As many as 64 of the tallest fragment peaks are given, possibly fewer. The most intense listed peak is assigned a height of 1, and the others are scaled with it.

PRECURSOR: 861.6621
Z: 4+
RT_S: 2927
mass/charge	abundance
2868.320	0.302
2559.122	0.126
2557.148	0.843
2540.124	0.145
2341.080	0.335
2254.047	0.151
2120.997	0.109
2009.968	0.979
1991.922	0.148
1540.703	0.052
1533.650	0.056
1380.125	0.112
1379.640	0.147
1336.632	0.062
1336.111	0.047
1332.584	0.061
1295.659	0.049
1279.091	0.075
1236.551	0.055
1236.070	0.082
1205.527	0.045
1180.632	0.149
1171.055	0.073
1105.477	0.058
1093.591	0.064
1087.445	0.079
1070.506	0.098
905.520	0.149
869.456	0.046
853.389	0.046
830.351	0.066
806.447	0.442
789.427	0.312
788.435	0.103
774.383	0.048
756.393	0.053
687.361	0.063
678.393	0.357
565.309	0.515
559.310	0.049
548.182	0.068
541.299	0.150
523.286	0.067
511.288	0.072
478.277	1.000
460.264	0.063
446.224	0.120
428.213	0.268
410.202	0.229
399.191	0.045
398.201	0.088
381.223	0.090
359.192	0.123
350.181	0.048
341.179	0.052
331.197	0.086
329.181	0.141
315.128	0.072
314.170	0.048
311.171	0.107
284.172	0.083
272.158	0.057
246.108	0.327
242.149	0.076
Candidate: SSALSLQSISESDEPASSKEDDSSTVQLSPPHK
Match confidence: confident
Chemical formula: C142H231N39O60; Mass error: -0.9 ppm; Precursor neutral mass: 3442.619 Da; Peptide ends: one end was not made by the enzyme; Order taken from the database: S1-A3, S8-I9, S10-E11, D13-E14, P15-D21, S24-T25, H32-K33
Fragment ions:
- 242.149: int. LQ
- 246.108: b3
- 272.158: int. SAL
- 284.172: y2
- 311.171: int. SLQ-H2O
- 329.181: int. SLQ
- 331.197: a4
- 341.179: b4-H2O
- 359.192: b4
- 381.223: y3
- 428.213: b5-H2O
- 446.224: b5
- 460.264: y4-H2O
- 478.277: y4
- 541.299: b6-H2O
- 559.310: b6
- 565.309: y5
- 678.393: y6
- 687.361: b7
- 756.393: b8-H2O
- 788.435: y7-H2O
- 789.427: y7-NH3
- 806.447: y7
- 905.520: y8
- 1093.591: y10
- 1180.632: y11
- 1295.659: y12
- 2009.968: y19
- 2120.997: y20-H2O
- 2254.047: y21
- 2341.080: y22
- 2540.124: y24-NH3
- 2557.148: y24
- 2868.320: y27-NH3

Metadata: Sample organism: Sordaria macrospora. The sample: strain: R19027 (wild type); genotype: wild type; genome: PRJNA391581; material: mycelium; time: 7 days; medium: BMM liquid medium; method: trypsin digestion, pH 8. The digestion used trypsin.